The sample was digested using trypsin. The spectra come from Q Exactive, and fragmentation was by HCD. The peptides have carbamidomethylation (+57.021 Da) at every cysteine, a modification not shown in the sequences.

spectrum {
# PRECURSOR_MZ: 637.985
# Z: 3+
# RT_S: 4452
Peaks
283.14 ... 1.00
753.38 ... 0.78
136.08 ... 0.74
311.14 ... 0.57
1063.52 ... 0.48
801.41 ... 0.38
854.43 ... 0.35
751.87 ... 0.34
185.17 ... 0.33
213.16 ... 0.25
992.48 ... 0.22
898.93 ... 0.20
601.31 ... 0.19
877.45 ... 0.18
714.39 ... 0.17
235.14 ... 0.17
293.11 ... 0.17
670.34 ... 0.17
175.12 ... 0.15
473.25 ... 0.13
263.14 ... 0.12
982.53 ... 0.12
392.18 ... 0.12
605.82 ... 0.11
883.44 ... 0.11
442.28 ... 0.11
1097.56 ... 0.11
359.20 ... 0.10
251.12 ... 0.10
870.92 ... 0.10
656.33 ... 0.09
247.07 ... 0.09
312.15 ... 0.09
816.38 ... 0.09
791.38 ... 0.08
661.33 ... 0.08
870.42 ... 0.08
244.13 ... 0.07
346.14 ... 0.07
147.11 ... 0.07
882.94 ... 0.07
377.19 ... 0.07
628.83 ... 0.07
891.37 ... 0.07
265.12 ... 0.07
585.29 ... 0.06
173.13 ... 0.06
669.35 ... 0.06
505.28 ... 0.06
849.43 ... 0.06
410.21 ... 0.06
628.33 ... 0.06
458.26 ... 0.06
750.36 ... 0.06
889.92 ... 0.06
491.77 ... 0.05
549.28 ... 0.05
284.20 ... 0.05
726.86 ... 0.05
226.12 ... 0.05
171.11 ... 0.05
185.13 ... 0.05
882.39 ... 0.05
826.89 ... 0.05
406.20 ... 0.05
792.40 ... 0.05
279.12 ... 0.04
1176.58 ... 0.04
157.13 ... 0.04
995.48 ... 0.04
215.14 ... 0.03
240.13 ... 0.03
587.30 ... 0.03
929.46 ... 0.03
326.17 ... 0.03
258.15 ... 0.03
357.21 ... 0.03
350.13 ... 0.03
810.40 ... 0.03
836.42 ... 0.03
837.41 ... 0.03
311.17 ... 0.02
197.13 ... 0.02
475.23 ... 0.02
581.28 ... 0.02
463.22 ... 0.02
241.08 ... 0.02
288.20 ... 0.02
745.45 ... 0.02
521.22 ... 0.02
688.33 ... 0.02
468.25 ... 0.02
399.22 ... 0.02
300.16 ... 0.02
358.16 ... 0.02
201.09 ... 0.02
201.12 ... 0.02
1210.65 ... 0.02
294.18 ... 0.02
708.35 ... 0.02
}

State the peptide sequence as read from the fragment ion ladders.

The neutral mass of the precursor (m/z 637.985, 3+) is 1910.933 Da.

Reading from the C-terminal end, the y series starts at water plus a proton (19.018):
y1 175.12: +156.10 = R
y2 288.20: +113.08 = L/I
y4 585.29: +297.09 = a gap consistent with C(+57.02) + H
y5 656.33: +71.04 = A
y6 753.38: +97.05 = P
y7 854.43: +101.05 = T
y8 982.53: +128.10 = K
y9 1097.56: +115.03 = D
y10 1210.65: +113.09 = L/I
End of the y ladder to MH+: 701.29 = a gap of unknown composition

The b series is read from the N-terminus and starts from a proton (1.007):
b2 311.14: +310.13 = a gap consistent with F + Y
b3 410.21: +99.07 = V

Across the two ladders, b 410.21 to the complement of y 1210.65: 292.09 = a gap consistent with E + Y

From these steps alone: (310.13 Da)V(292.09 Da)LDKTPA(297.09 Da)LR. Mass does not tell L from I, so L stands for either.

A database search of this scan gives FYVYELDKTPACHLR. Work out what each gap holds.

FY accounts for the 310.13 gap (calc. 310.132).
YE accounts for the 292.09 gap (calc. 292.106).
C[+57.0215]H accounts for the 297.09 gap (calc. 297.090).
Calculated mass 1910.935 Da; observed 1910.933 Da.

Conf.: confident
Fragment ions: 283.14 (a2) | 753.38 (y6) | 136.08 (immonium Y) | 311.14 (b2) | 801.41 (y13 2+) | 854.43 (y7) | 751.87 (y12 2+) | 235.14 (internal YV-CO) | 293.11 (internal YE) | 670.34 (y11 2+) | 175.12 (y1) | 263.14 (internal YV) | 982.53 (y8) | 392.18 (internal VYE) | 605.82 (y10 2+) | 883.44 (y14 2+ iso1) | 1097.56 (y9) | 656.33 (y5) | 661.33 (y11-H2O 2+) | 244.13 (internal DK) | 882.94 (y14 2+) | 377.19 (y6 2+) | 265.12 (internal YE-CO) | 585.29 (y4) | 410.21 (b3) | 458.26 (internal LDKT) | 491.77 (y8 2+) | 549.28 (y9 2+) | 406.20 (internal YEL) | 792.40 (y13-H2O 2+) | 357.21 (internal LDK) | 836.42 (y7-H2O) | 837.41 (y7-NH3) | 288.20 (y2) | 521.22 (internal YELD) | 358.16 (internal ELD) | 1210.65 (y10)